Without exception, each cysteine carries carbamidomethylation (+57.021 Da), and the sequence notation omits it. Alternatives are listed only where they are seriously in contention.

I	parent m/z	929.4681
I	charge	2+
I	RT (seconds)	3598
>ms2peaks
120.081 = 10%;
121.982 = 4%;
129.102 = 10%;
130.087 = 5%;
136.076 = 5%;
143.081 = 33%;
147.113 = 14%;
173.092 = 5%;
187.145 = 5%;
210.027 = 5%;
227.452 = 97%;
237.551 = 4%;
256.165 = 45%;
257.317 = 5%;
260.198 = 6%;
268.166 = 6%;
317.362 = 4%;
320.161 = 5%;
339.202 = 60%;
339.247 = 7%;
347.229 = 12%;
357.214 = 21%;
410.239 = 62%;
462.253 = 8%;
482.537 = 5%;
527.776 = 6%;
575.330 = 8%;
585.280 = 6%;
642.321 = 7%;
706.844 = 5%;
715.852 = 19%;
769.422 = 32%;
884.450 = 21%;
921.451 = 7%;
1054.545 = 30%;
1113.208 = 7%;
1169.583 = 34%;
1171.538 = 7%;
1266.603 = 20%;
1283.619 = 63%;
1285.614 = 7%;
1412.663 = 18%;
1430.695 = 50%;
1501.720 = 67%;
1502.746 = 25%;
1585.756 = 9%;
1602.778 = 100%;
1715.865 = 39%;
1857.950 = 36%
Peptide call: (carb)-VITAFNDDLNHLDSLK, strong
Mods: carbamylation on the N-terminus; Elemental formula: C81H128N22O28; Calculated monoisotopic mass: 1856.9268 Da; Error: -2.8 ppm; Explained intensity: 72%; Protein match: Beta-globin (Hbbt1, A8DUL0); Residues: 68-83; Taxon: Mus musculus; Precursor neutral mass: 1856.922 Da; Order not shown by the fragments: D8-H11
Annotated peaks:
  147.113 y1
  260.198 y2
  347.229 y3
  462.253 y4
  1054.545 y9
  527.776 y9^2
  1169.583 y10
  642.321 y11^2
  1430.695 y12
  715.852 y12^2
  1501.720 y13
  1602.778 y14
  1715.865 y15
  143.081 b1
  256.165 b2
  357.214 b3
  575.330 b5
  1283.619 b11
  129.102 y1-H2O
  130.087 y1-NH3
  1266.603 y11-NH3
  1412.663 y12-H2O
  706.844 y12-H2O^2
  1585.756 y14-NH3
  339.202 b3-H2O
  410.239 b4-H2O
  173.092 internal-TA
  320.161 internal-TAF
  120.081 immonium F

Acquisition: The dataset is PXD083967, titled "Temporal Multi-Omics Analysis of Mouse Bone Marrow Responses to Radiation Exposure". The sample originates from Mus musculus. Sample details: strain: C57BL/6; material: bone marrow; method: proteomics LC-MS/MS, Orbitrap Exploris 240. Peptides were generated by digestion with trypsin.